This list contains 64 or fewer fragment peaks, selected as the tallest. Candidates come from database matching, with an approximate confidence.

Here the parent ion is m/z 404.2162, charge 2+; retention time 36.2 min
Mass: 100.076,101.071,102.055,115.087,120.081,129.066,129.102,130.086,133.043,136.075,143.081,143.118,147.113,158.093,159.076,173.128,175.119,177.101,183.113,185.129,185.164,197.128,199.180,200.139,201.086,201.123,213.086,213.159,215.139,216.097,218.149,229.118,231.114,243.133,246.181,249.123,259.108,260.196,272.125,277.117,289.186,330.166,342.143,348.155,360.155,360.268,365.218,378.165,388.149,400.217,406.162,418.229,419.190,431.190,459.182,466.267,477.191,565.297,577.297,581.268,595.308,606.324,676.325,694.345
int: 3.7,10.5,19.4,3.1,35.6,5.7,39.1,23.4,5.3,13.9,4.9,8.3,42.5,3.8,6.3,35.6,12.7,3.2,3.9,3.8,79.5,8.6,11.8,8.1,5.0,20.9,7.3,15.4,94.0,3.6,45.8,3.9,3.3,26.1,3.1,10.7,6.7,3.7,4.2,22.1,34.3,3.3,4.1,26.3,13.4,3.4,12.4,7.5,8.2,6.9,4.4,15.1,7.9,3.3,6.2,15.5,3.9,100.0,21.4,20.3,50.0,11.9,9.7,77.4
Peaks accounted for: y1 +K 147.113, y2 +A 218.149, y3 +A 289.186, y4 +E 418.229, y5 +F 565.297, y6 +E 694.345, b2 +LE 243.133, y1-H2O 129.102, y1-NH3 130.086, y2-H2O 200.139, y2-NH3 201.123, y4-H2O 400.217, y6-H2O 676.325, a2 215.139, int(AA-CO) 115.087, int(AA) 143.081, int(EA) 201.086, int(EF-CO) 249.123, int(EF-H2O) 259.108, int(EAA) 272.125, int(EF) 277.117, int(FEA) 348.155, int(EFE-H2O) 388.149, int(EFE) 406.162, int(FEAA) 419.190, imm. E 102.055, imm. F 120.081
Putative peptide: LEFEAAK - 0.99
PTMs: none
Monoisotopic mass: 806.4174 Da
Precursor error: +0.5 ppm
Bond coverage: 6 of 6
Precursor neutral mass: 806.418 Da

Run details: The sample comes from Marchantia polymorpha. Sample conditions: run type: fraction series; material: thallus with rhizoids; pooled conditions: Tak-1, Tak-2, Mpfer-1, Mpmri-1; extract: strong cation exchange fractionation; fraction: SCX fraction 5. Proteins were digested with trypsin. The mass spectrometer used was Q Exactive Plus, with HCD as the fragmentation method.